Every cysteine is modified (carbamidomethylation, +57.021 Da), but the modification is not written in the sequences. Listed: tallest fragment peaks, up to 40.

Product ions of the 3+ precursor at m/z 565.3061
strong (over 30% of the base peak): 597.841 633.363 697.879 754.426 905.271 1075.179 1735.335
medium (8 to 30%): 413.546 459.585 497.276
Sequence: EGLEASERVHIAQVR
Conf.: 90%
Other candidates: none close
Elemental formula: C71H120N24O24
Calculated monoisotopic mass: 1692.8907 Da
Mass error: +3.4 ppm
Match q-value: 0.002
Observed mass: 1692.896 Da
Residues the ladder does not order: E1-G2, S6-R15
Interpreted peaks:
ion	m/z
y10(2+)	597.841
y11(2+)	633.363
y12(2+)	697.879
y13(2+)	754.426

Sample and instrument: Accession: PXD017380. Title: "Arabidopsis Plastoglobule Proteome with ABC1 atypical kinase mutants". The sample material stems from Arabidopsis thaliana. Recorded for this sample: strain: Col-0; time: 2.5 weeks growth; medium: soil, 16 hour photoperiod. Protein digestion was performed with trypsin. Measurements were performed with Q Exactive as the instrument.